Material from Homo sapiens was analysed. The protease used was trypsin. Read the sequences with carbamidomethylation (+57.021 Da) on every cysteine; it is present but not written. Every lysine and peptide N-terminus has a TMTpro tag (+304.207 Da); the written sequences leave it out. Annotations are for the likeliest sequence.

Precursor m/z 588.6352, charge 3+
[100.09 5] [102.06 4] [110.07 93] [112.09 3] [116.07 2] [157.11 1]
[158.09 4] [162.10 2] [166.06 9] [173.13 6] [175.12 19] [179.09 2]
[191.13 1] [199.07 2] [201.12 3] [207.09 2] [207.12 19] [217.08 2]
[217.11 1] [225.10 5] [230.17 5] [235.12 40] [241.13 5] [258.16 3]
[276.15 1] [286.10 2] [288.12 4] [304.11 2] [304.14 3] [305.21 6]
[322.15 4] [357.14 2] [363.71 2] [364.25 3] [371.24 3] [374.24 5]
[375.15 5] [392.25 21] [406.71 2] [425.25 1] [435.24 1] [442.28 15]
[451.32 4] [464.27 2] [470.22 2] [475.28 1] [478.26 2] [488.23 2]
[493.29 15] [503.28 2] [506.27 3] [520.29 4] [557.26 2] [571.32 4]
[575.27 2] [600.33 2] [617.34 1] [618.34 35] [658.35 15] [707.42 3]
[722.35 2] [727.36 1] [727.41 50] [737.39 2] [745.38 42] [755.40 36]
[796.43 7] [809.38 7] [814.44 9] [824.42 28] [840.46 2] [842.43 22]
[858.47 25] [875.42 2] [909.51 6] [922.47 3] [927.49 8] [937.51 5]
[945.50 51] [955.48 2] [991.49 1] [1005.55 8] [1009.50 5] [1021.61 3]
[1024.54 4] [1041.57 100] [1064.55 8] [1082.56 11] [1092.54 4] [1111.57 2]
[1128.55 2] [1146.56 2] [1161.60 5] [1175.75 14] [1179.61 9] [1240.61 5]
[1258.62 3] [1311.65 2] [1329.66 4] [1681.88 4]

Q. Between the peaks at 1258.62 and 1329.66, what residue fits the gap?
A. The gap is 71.04, which matches alanine (A), residue mass 71.04.

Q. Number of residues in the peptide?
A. 13 residues in total.

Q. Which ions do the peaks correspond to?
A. 102.06 is imm. E, 110.07 is imm. H, 112.09 is imm. R-NH3, 157.11 is y1-H2O+, 158.09 is y1-NH3+, 175.12 is y1+, 258.16 is y2-CH4SO+, 286.10 is internal SSE-H2O, 288.12 is internal SEA, 304.11 is internal SSE, 305.21 is cleaved tag, 322.15 is y2+, 364.25 is a1+, 371.24 is y3-CH4SO+, 375.15 is internal SSEA, 392.25 is b1+, 435.24 is y3+, 442.28 is y4-CH4SO+, 478.26 is b6++, 493.29 is a2+, 503.28 is b2-H2O+, 506.27 is y4+, 571.32 is y5-CH4SO+, 600.33 is b3-H2O+, 618.34 is b3+, 658.35 is y6-CH4SO+, 722.35 is y6+, 727.41 is a4+, 737.39 is b4-H2O+, 745.38 is y7-CH4SO+, 755.40 is b4+, 809.38 is y7+, 814.44 is a5+, 824.42 is b5-H2O+, 842.43 is b5+, 858.47 is y8-CH4SO+, 922.47 is y8+, 937.51 is b6-H2O+, 945.50 is y9-CH4SO+, 991.49 is y9-H2O+, 1009.50 is y9+, 1024.54 is b7-H2O+, 1082.56 is y10-CH4SO+, 1111.57 is b8-H2O+, 1128.55 is y10-H2O+, 1146.56 is y10+, 1179.61 is y11-CH4SO+, 1240.61 is b9-H2O+, 1258.62 is b9+, 1311.65 is b10-H2O+, 1329.66 is b10+

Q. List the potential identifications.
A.
- SEPHSLSSEALM[Oxidation]R | 0.99

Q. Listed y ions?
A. y1, y2, y3, y4, y6, y7, y8, y9 and y10.

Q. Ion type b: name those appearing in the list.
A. b1, b3, b4, b5, b6, b9 and b10.